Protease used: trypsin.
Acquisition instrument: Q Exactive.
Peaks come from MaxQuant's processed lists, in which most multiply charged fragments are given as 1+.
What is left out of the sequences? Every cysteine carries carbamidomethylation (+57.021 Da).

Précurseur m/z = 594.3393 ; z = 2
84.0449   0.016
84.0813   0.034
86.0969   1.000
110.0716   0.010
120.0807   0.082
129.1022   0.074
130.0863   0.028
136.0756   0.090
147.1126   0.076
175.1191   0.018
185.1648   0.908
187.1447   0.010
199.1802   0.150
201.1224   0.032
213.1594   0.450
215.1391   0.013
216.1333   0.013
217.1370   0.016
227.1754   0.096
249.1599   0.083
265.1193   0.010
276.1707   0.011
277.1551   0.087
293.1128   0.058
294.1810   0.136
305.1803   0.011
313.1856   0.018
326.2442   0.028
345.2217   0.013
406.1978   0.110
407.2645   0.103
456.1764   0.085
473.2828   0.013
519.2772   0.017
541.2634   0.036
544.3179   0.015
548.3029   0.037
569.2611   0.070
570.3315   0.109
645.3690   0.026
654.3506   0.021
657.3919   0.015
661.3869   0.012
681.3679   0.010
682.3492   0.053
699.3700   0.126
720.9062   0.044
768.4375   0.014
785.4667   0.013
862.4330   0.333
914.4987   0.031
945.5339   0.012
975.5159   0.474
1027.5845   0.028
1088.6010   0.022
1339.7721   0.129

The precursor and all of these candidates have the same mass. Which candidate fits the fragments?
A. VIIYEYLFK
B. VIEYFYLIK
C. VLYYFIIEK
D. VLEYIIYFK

A (VIIYEYLFK).

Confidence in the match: 0.99
Ions assigned:
m/z 84.0449: immonium E-H2O
m/z 84.0813: immonium K-NH3
m/z 86.0969: immonium L/I
m/z 120.0807: immonium F
m/z 129.1022: y_1-H2O
m/z 130.0863: y_1-NH3
m/z 136.0756: immonium Y
m/z 147.1126: y_1
m/z 185.1648: a_2
m/z 199.1802: II-CO internal
m/z 213.1594: b_2
m/z 227.1754: II internal
m/z 265.1193: YE-CO internal
m/z 276.1707: y_2-H2O
m/z 277.1551: y_2-NH3
m/z 293.1128: YE internal
m/z 294.1810: y_2
m/z 326.2442: b_3
m/z 406.1978: IYE internal
m/z 407.2645: y_3
m/z 456.1764: YEY internal
m/z 519.2772: IIYE internal
m/z 569.2611: IYEY internal
m/z 570.3315: y_4
m/z 682.3492: y_5-NH3
m/z 699.3700: y_5
m/z 862.4330: y_6
m/z 975.5159: y_7
m/z 1088.6010: y_8